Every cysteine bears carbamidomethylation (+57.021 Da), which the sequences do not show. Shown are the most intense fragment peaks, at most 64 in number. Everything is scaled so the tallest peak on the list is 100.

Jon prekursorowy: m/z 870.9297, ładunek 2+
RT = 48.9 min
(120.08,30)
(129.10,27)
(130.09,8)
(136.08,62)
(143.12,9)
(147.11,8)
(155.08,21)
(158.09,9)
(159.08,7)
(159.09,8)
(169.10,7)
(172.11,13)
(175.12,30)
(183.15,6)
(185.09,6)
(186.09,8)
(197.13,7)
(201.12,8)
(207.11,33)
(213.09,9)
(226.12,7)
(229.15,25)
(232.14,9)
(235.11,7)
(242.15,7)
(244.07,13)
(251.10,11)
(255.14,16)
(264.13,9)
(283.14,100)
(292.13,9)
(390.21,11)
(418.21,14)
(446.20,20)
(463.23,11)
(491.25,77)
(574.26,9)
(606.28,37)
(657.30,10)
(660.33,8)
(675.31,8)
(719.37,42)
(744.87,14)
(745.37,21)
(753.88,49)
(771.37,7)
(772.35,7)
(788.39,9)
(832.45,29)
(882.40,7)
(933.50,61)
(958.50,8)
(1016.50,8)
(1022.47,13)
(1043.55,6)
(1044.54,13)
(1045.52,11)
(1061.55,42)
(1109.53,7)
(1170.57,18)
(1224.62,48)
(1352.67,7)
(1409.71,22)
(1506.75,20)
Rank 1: AYPGQYQTLLDTGTGR 0.99
Modified residues: none; Calculated mass: 1739.8479 Da; Matched intensity: 69%; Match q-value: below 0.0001; Order not fixed by the main ion series: A1-Y2, G13-T14
What each peak is: 136.08 imm. Y | 155.08 int. PG | 158.09 y1-NH3 | 159.08 int. TG | 175.12 y1 | 186.09 int. GQ | 207.11 a2 | 232.14 y2 | 235.11 b2 | 264.13 int. QY-CO | 283.14 int. PGQ | 292.13 int. QY | 390.21 y4 | 446.20 int. YPGQ | 491.25 y5 | 574.26 int. PGQYQ | 606.28 y6 | 675.31 int. PGQYQT | 719.37 y7 | 744.87 y14-H2O²⁺ | 745.37 y14-NH3²⁺ | 753.88 y14²⁺ | 832.45 y8 | 933.50 y9 | 1043.55 y10-H2O | 1061.55 y10 | 1224.62 y11 | 1352.67 y12 | 1409.71 y13 | 1506.75 y14

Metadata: Biological source: Phaeodactylum tricornutum. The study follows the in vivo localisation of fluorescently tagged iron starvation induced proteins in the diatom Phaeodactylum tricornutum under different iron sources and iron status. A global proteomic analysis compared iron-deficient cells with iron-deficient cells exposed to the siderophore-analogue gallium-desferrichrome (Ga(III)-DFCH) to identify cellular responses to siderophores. Protein cleavage by trypsin. What were the spectra measured on? Q Exactive Plus.